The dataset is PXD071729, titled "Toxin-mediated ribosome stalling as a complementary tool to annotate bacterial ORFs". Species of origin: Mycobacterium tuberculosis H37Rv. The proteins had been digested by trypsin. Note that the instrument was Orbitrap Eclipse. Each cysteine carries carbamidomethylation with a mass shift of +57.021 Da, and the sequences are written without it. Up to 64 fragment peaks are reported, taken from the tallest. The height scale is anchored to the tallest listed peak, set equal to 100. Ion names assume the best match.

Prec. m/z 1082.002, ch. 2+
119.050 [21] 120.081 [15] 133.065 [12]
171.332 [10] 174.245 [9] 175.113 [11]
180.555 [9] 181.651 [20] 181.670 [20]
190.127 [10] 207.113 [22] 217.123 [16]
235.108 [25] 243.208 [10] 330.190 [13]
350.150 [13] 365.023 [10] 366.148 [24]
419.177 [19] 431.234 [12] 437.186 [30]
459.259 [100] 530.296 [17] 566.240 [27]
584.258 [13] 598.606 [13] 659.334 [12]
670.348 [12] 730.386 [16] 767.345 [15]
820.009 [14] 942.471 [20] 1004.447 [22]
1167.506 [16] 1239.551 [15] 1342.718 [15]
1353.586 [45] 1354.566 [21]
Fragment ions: 459.259 (y4), 530.296 (y5), 659.334 (y6), 1004.447 (y9), 1167.506 (y10), 1353.586 (y12), 235.108 (b2), 366.148 (b3), 437.186 (b4), 584.258 (b5), 419.177 (b4-H2O), 566.240 (b5-H2O), 207.113 (a2), 120.081 (immonium F)
Leading candidate: SFMAFLIDAYTEDEAPNTK
Estimated probability: 99%
Theoretical neutral mass: 2161.9878 Da | Matched intensity: 54% | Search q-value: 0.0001 | Source protein: Glycine--tRNA ligase (glyQS, P9WFV7) | Precursor neutral mass: 2161.989 Da | Order taken from the database: S1-F2, D8-A9, T11-D13, P16-K19